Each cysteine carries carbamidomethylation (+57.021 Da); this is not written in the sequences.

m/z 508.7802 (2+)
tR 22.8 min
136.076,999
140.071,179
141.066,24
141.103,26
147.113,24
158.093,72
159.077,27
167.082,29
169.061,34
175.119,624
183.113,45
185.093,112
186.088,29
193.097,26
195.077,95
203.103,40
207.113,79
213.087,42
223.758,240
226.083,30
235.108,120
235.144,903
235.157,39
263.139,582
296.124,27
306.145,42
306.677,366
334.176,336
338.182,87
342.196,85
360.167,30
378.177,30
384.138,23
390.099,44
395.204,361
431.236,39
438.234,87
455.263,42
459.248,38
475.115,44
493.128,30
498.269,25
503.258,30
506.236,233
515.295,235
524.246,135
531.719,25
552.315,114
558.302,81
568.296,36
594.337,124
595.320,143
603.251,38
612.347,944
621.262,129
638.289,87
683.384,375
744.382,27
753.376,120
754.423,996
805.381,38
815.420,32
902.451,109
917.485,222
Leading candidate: VYAAPPKDR, 0.99
Error: +0.8 ppm | Bond coverage: 6 of 8 | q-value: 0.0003
Assigned peaks: {"136.076": "Y immonium", "158.093": "y1-17", "175.119": "y1", "207.113": "internal YA-28", "235.108": "internal YA", "235.144": "a2", "263.139": "b2", "306.145": "internal YAA", "306.677": "y5(2+)", "334.176": "b3", "342.196": "y6(2+)", "438.234": "internal PPKD", "459.248": "y8(2+)", "498.269": "y4-17", "515.295": "y4", "594.337": "y5-18", "595.320": "y5-17", "612.347": "y5", "683.384": "y6", "754.423": "y7", "917.485": "y8"}

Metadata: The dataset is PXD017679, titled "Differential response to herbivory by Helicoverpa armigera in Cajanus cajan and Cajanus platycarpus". Sample origin: Cajanus cajan. Sample conditions: material: leaf. enzyme=trypsin. Instrument for these spectra: Q Exactive HF.